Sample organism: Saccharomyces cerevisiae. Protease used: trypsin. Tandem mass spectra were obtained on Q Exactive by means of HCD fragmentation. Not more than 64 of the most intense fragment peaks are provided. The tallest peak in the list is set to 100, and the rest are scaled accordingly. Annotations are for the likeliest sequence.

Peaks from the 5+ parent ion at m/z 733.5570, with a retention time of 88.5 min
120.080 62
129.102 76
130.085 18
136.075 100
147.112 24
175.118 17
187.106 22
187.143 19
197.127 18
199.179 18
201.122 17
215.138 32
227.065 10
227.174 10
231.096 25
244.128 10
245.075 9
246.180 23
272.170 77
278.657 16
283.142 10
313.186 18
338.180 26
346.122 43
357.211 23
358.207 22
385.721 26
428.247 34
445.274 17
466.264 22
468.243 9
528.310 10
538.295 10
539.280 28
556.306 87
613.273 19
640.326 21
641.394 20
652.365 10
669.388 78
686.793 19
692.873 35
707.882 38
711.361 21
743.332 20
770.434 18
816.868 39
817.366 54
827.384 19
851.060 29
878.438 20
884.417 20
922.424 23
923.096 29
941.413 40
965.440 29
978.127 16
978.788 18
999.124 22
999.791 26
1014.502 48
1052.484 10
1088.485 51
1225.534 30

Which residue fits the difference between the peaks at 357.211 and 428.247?
With a residue mass of 71.037, alanine (A) matches the gap of 71.036.

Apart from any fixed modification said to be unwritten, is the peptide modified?
Yes. On the peptide: oxidation on M21.

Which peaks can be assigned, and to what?
y1 +K 147.112, y2 +V 246.180, y4 +GY 466.264, y6 +SS 640.326, y7 +A 711.361, y9 +DD 941.413, y10 +F 1088.485, y11 +H 1225.534, y11++ 613.273, y12++ +M[Oxidation] 686.793, y13++ +L 743.332, y14++ +F 816.868, y21+++ 827.384, y22+++ +A 851.060, y24+++ +DV 922.424, y25+++ +E 965.440, y26+++ +T 999.124, b2 +KD 244.128, b3 +I 357.211, b4 +A 428.247, b5 +Q 556.306, b5++ 278.657, b6 +I 669.388, b7 +T 770.434, b7++ 385.721, b9 +ED 1014.502, b16++ 878.438, y1-H2O 129.102, y1-NH3 130.085, b5-H2O 538.295, b5-NH3 539.280, b6-NH3 652.365, a5 528.310, a6 641.394, IT-CO internal 187.143, IT-H2O internal 197.127, IT internal 215.138, ED-H2O internal 227.065, TE internal 231.096, ED internal 245.075, IAQ internal 313.186, TED internal 346.122, imm F 120.080, imm Y 136.075, y14++ isotope 817.366

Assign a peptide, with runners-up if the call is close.
KDIAQITEDVANAKEEYLFLM[Oxidation]HFDDASSGYVK
Probability correct: 99%
Could also be: none

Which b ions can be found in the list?
b2, b3, b4, b5, b6, b7, b9 and b16.

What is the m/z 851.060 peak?
Identity of m/z 851.060: y22+++ - the last 22 residues (ANAKEEYLFLMHFDDASSGYVK), charge 3+.

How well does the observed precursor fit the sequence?
theoretical_mz=733.5563; error=+1.0 ppm.